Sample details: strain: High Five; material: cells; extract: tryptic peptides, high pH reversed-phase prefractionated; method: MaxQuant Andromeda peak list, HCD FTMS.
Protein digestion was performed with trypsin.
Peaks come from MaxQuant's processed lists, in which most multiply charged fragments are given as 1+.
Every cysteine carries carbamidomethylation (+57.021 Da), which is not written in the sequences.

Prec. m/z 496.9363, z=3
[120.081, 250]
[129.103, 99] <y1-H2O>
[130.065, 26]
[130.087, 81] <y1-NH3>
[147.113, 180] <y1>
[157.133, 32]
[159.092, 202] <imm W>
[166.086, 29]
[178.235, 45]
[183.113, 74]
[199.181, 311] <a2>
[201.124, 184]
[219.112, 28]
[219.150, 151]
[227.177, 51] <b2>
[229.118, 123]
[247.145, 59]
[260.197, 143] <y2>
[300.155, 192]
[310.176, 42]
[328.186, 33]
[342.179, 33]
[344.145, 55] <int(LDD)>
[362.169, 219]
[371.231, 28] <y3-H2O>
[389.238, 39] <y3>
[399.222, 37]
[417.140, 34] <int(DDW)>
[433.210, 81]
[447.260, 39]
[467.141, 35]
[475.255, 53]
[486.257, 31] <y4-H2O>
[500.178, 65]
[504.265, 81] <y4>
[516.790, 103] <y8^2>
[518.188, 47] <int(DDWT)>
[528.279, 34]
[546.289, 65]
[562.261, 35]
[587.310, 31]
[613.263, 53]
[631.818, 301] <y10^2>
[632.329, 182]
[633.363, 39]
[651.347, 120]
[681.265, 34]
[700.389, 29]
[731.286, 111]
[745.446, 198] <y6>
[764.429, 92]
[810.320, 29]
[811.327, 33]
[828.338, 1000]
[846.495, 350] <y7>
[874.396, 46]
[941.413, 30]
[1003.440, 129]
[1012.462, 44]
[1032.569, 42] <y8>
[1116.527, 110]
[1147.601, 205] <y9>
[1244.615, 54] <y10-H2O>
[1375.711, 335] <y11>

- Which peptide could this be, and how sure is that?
  LLDDWTIKDEIK - 99%